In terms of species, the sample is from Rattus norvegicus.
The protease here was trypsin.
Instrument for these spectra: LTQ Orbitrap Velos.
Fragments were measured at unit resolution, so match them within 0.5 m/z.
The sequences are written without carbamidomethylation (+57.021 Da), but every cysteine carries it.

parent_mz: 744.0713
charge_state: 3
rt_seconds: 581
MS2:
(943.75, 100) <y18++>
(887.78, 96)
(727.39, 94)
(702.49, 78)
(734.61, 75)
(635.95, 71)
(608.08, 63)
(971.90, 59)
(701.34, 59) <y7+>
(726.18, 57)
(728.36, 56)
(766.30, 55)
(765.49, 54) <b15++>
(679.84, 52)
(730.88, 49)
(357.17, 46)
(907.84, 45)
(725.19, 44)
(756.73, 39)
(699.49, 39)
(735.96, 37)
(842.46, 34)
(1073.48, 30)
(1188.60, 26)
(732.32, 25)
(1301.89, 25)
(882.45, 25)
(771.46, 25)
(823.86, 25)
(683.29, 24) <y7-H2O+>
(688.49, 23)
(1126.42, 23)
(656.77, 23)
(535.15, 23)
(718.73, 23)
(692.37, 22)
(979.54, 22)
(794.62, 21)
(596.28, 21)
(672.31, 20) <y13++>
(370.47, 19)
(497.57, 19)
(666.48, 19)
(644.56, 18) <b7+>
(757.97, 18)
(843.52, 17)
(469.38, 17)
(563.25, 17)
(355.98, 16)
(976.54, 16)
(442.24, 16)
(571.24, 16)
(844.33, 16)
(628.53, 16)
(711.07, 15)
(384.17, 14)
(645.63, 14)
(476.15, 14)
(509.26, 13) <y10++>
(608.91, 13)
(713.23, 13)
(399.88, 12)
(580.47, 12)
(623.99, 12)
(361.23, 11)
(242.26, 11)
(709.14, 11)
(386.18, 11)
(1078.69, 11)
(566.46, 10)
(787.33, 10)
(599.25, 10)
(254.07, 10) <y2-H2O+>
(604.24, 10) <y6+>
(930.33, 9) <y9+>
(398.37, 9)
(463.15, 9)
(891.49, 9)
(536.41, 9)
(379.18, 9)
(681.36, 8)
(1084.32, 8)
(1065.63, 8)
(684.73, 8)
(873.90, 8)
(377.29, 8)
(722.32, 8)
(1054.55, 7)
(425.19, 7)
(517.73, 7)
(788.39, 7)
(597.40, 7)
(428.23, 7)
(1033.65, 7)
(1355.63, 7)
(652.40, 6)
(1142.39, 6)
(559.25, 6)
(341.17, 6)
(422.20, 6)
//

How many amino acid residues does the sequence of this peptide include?
22 residues long.

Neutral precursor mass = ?
2229.192 Da, i.e. (m/z − 1.00728) × 3.

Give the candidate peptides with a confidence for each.
SSVALSVDKKPTSTKPSSSAPR
Est. probability: 0.99
Runners-up: nothing close

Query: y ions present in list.
y6, y7, y9, y10, y13 and y18.